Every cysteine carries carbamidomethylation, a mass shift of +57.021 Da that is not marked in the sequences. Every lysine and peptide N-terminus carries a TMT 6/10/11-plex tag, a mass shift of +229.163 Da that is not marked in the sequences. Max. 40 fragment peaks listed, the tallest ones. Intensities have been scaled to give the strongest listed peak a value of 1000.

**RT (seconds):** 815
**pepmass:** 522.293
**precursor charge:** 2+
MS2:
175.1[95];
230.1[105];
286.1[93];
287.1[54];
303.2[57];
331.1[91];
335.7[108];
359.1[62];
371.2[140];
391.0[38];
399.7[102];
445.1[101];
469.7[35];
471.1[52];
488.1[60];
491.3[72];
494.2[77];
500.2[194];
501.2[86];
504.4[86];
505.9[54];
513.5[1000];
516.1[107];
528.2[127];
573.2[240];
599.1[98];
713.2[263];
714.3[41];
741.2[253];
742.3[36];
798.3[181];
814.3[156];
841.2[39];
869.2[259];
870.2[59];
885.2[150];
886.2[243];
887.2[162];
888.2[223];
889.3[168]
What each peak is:
- precursor-H2O 2+, 513.5
- y8, 713.2
- b8, 869.2
- b6, 741.2
- b4, 573.2
- b7, 798.3
- y6, 528.2
- b3, 516.1
- b2, 445.1
- y7, 599.1
- y1, 175.1
- y3-NH3, 286.1
- b1, 331.1
- a3, 488.1
- b8 M+1, 870.2
- y5, 471.1
- y8 M+1, 714.3
- b6 M+1, 742.3
First choice: TNAGPAGAR [99%]
Calculated monoisotopic mass: 1042.5722 Da | Explained intensity: 57% | Bond coverage: 7 of 8 | Source protein: Ras-specific guanine nucleotide-releasing factor 2 (Rasgrf2, P70392) | Species: Mus musculus | Order taken from the database: P5-A6

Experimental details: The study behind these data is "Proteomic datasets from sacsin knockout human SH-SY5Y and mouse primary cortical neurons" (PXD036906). Taxonomy: Mus musculus. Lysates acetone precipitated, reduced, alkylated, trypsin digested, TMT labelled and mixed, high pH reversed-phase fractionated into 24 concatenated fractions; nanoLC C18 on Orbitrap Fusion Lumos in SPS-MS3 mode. The protein sample was treated with trypsin for digestion. The spectra were recorded with CID fragmentation. Low-resolution MS/MS; allow 0.5 m/z on fragment masses.